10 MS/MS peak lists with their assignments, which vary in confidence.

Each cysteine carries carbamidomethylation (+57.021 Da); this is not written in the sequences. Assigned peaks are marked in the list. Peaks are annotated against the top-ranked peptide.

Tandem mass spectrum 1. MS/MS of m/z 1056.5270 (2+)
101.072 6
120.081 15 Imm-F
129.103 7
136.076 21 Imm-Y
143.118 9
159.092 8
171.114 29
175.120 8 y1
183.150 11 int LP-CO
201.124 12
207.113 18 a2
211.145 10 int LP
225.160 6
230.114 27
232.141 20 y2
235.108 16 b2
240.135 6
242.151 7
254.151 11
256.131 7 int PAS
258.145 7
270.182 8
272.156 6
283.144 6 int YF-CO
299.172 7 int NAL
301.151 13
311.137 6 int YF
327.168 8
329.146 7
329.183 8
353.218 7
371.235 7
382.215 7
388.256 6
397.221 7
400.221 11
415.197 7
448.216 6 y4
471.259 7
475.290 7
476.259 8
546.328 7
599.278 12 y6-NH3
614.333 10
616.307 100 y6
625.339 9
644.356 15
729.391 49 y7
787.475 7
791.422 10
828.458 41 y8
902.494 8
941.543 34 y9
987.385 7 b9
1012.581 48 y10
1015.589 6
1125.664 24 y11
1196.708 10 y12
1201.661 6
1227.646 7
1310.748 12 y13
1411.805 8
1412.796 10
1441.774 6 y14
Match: AYFDSSMNALAIVLPASEGR (0.99)
Chemical formula: C93H146N24O30S
Precursor mass error: +1.8 ppm
Protein's organism: Neurospora crassa
Measured neutral mass: 2111.039 Da
Order not shown by the fragments: A1-Y2, F3-S6, P15-A16, S17-E18

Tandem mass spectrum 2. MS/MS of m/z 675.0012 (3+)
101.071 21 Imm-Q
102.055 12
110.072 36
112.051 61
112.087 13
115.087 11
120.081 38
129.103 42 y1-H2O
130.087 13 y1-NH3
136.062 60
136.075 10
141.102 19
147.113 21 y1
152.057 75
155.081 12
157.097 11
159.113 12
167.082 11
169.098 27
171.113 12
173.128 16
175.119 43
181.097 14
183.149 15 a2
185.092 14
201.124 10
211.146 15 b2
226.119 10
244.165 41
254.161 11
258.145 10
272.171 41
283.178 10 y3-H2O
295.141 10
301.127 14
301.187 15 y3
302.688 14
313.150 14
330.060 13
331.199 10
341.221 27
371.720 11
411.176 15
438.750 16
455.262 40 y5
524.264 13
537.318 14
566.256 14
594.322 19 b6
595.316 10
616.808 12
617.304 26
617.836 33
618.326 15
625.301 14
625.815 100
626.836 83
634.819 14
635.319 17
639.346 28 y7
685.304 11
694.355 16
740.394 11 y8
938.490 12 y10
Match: LPAPSQPVS[Phospho]QPTTPSPGPGK (0.80); LPAPSQPVSQPT[Phospho]TPSPGPGK (0.05)
Protein's organism: Neurospora crassa
Measured neutral mass: 2021.982 Da

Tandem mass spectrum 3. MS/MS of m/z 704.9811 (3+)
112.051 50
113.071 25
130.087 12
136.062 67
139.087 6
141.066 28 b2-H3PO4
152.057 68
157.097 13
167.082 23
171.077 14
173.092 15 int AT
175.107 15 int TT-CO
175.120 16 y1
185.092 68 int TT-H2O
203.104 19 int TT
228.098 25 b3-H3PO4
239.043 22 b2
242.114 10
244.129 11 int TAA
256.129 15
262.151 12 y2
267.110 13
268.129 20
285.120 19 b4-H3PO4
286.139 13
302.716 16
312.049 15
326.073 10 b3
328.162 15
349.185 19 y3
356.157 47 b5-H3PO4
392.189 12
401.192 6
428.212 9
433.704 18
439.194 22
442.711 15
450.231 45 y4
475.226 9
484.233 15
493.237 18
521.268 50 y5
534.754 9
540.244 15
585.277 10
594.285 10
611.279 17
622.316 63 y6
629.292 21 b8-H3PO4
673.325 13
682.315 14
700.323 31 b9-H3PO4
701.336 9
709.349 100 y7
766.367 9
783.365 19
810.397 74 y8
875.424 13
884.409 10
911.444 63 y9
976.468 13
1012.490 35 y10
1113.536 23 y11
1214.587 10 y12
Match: S[Phospho]ASGATTAATTTTTTSTATSSR (0.85); SAS[Phospho]GATTAATTTTTTSTATSSR (0.10)
Chemical formula: C78H138N25O41P
Precursor mass error: -0.2 ppm
Protein's organism: Neurospora crassa
Measured neutral mass: 2111.921 Da
Order not shown by the fragments: S1-A2, G4-T10

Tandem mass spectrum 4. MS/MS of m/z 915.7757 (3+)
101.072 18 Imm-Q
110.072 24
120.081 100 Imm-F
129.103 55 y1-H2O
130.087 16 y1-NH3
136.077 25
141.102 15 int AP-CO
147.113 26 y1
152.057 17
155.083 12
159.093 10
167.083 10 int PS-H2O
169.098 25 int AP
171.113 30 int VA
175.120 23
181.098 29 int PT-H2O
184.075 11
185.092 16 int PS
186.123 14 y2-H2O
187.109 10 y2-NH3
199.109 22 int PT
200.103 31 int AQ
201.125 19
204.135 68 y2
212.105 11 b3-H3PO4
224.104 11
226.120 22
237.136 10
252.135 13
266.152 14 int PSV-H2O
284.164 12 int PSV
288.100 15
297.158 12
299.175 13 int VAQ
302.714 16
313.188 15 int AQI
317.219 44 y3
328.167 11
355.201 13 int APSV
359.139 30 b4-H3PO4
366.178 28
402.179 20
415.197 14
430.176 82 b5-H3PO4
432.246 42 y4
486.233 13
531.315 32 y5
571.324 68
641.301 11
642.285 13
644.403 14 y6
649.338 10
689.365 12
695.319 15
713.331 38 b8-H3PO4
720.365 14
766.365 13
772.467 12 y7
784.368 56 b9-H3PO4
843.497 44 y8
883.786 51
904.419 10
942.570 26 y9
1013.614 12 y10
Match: AAS[Phospho]M[Oxidation]APSVAPTFSTTDTAVAQIVDIGK (0.55); AASM[Oxidation]APS[Phospho]VAPTFSTTDTAVAQIVDIGK (0.20); AASM[Oxidation]APSVAPTFSTT[Phospho]DTAVAQIVDIGK (0.10); AASM[Oxidation]APSVAPTFSTTDT[Phospho]AVAQIVDIGK (0.05)
Protein's organism: Neurospora crassa
Measured neutral mass: 2744.305 Da

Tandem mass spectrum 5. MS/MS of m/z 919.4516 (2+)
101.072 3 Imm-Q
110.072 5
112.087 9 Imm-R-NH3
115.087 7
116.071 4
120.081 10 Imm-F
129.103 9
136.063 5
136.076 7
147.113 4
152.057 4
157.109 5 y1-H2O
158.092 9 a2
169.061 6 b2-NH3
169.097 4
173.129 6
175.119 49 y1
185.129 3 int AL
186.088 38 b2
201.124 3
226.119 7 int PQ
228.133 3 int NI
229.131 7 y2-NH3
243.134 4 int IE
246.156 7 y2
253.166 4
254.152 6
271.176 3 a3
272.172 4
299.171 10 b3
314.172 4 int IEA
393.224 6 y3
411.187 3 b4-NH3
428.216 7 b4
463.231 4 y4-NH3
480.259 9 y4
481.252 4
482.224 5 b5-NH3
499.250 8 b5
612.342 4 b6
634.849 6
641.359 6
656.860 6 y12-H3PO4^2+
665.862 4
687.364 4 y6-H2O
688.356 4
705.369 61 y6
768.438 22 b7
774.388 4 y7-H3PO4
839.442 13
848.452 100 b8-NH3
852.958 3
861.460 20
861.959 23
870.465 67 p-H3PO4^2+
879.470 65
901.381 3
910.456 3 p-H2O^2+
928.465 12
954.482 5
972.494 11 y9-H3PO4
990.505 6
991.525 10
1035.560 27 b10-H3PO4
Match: ANIEALRPTS[Phospho]PQSFAR (0.95)
Chemical formula: C76H125N24O27P
Precursor mass error: +0.2 ppm
Protein's organism: Neurospora crassa
Measured neutral mass: 1836.889 Da
Order not shown by the fragments: A1-N2, P8-S10, P11-Q12

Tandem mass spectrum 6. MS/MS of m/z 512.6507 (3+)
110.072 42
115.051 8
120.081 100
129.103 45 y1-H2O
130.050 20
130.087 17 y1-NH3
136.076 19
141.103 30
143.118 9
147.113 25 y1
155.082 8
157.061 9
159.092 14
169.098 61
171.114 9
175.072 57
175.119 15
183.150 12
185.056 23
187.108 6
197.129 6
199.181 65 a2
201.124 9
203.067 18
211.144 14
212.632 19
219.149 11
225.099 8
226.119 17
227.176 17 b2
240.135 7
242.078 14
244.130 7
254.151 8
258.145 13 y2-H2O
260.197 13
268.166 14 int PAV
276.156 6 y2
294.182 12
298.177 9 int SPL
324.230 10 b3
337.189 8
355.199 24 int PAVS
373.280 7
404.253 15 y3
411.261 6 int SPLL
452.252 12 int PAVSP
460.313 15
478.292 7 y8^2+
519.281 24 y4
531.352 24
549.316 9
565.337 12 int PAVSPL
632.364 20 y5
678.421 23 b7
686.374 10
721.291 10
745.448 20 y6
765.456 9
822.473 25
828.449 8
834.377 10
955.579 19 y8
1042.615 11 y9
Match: LIPAVSPLLIDKEK (0.99)
Chemical formula: C72H126N16O20
Precursor mass error: -2.1 ppm
Protein's organism: Neurospora crassa
Measured neutral mass: 1534.930 Da
Order not shown by the fragments: A4-V5

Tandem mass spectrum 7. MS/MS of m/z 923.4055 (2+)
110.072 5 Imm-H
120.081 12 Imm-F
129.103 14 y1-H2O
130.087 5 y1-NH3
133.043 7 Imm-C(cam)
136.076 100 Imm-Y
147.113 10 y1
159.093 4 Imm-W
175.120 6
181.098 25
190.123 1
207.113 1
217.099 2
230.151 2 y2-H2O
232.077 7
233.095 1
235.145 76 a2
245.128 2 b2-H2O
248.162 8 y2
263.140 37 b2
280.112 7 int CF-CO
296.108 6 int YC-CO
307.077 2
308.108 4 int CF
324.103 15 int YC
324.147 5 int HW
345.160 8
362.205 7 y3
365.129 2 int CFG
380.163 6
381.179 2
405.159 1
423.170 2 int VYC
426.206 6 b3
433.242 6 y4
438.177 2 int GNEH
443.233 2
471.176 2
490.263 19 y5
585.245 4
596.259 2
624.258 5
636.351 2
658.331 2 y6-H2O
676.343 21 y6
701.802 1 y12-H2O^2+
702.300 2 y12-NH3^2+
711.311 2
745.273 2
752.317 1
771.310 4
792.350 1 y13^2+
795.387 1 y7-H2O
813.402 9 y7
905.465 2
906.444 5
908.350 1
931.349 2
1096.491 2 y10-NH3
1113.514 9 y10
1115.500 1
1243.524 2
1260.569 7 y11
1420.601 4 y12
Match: YVYCFGNEHWGANTK (0.99)
Chemical formula: C84H112N22O24S
Precursor mass error: +1.3 ppm
Protein's organism: Neurospora crassa
Measured neutral mass: 1844.796 Da
Order not shown by the fragments: Y1-V2, G6-E8

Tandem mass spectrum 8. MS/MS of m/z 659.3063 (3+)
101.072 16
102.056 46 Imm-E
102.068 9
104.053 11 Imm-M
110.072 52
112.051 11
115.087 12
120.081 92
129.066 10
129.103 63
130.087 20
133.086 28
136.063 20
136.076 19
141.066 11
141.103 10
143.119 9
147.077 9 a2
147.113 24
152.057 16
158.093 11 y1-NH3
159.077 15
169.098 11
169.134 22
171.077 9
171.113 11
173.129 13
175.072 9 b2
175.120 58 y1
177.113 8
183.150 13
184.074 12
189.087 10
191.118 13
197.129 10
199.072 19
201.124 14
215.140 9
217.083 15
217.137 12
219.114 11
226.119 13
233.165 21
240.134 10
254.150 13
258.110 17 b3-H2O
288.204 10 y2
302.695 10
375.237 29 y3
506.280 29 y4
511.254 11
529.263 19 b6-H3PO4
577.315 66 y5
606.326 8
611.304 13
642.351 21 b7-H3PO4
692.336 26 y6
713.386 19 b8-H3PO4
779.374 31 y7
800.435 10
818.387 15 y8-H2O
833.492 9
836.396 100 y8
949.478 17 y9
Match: SSTLS[Phospho]ALASELGSDAMSIR (0.55); SST[Phospho]LSALASELGSDAMSIR (0.25); SSTLSALAS[Phospho]ELGSDAMSIR (0.05); S[Phospho]STLSALASELGSDAMSIR (0.05)
Protein's organism: Neurospora crassa
Measured neutral mass: 1974.897 Da

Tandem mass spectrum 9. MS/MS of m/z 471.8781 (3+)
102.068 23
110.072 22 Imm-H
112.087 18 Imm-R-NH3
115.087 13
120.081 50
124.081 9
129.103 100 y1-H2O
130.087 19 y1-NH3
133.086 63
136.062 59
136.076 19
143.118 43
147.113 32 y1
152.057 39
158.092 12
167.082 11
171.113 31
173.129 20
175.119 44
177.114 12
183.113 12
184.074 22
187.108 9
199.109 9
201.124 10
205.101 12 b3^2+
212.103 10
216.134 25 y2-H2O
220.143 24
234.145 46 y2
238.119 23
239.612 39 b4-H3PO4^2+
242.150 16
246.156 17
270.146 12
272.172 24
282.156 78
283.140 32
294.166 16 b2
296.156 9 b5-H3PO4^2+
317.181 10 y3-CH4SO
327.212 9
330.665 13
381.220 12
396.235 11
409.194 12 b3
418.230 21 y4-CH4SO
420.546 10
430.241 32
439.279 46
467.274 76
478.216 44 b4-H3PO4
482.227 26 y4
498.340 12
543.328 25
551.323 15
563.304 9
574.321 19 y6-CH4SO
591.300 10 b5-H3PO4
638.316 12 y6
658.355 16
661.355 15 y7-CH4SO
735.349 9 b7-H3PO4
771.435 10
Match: RHDS[Phospho]LSGVTM[Oxidation]SK (0.95)
Chemical formula: C53H93N18O23PS
Precursor mass error: +0.4 ppm
Protein's organism: Neurospora crassa
Measured neutral mass: 1412.612 Da
Order not shown by the fragments: R1-H2, S4-S6, G7-V8, T9-M10

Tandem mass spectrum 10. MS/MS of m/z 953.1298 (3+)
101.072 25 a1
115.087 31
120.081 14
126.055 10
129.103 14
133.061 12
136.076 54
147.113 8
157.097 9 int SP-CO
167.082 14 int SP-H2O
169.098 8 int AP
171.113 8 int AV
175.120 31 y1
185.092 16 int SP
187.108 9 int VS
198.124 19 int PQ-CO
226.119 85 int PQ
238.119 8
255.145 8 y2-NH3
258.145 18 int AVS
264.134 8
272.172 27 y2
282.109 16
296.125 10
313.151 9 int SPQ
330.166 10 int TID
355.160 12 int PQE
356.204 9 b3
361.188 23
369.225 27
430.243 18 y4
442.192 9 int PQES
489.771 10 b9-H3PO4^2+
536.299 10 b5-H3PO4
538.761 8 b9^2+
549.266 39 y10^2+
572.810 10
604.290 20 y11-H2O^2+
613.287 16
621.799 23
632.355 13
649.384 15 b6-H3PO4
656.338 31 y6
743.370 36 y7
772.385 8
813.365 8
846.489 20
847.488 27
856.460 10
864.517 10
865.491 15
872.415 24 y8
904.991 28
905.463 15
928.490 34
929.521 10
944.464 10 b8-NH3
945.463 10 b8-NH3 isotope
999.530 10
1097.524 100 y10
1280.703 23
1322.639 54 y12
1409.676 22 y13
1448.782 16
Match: QRAPT[Phospho]ITIDTTAVSPQPQESPESAPR (0.70); QRAPTIT[Phospho]IDTTAVSPQPQESPESAPR (0.25)
Protein's organism: Neurospora crassa
Measured neutral mass: 2856.368 Da

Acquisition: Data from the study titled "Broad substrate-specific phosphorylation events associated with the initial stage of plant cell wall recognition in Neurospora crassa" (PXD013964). The biological material was derived from Neurospora crassa. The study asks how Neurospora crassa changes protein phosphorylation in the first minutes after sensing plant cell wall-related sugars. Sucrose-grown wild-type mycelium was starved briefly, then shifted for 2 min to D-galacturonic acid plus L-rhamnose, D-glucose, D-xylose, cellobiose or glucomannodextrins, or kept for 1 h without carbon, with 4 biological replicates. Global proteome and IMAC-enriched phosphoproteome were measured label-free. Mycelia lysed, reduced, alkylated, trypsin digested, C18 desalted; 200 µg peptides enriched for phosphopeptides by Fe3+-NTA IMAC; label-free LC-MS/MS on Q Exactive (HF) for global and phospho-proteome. Proteins were proteolysed with trypsin.